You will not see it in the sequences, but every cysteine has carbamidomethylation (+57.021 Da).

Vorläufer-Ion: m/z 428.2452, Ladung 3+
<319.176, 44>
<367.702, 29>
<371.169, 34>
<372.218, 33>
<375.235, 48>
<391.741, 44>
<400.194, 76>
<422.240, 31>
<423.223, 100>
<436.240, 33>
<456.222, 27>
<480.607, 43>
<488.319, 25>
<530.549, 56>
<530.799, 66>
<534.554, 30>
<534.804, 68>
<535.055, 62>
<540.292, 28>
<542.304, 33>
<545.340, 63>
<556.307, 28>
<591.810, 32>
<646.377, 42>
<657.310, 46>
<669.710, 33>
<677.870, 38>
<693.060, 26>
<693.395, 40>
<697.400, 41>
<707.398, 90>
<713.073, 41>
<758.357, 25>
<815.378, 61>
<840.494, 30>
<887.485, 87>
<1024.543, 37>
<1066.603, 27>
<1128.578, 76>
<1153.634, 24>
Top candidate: AFHALPPLTTSK (very high)
Calculated monoisotopic mass: 1281.7081 Da
Backbone bonds with an ion: 8 of 11
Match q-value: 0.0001
Observed mass: 1281.714 Da
Stretches of unproven order: A1-A4
Explained peaks:
<319.176, 44> = z3
<367.702, 29> = b7 2+
<371.169, 34> = ?
<372.218, 33> = y7 2+
<375.235, 48> = ?
<391.741, 44> = ?
<400.194, 76> = ?
<422.240, 31> = prec-H2O 3+
<423.223, 100> = ?
<436.240, 33> = y4
<456.222, 27> = ?
<480.607, 43> = ?
<488.319, 25> = ?
<530.549, 56> = ?
<530.799, 66> = ?
<534.554, 30> = ?
<534.804, 68> = ?
<535.055, 62> = ?
<540.292, 28> = b5
<542.304, 33> = ?
<545.340, 63> = ?
<556.307, 28> = c5-H
<591.810, 32> = ?
<646.377, 42> = y6
<657.310, 46> = ?
<669.710, 33> = ?
<677.870, 38> = ?
<693.060, 26> = ?
<693.395, 40> = ?
<697.400, 41> = ?
<707.398, 90> = ?
<713.073, 41> = ?
<758.357, 25> = ?
<815.378, 61> = ?
<840.494, 30> = z8
<887.485, 87> = ?
<1024.543, 37> = ?
<1066.603, 27> = c10
<1128.578, 76> = ?
<1153.634, 24> = c11

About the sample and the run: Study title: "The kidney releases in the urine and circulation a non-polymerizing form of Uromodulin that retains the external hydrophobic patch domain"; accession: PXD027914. Sample conditions: organism: Homo sapiens; method: Orbitrap Fusion Lumos, trypsin digest, EThcD. The peptides result from digestion with trypsin. The peptide ions were fragmented by EThcD.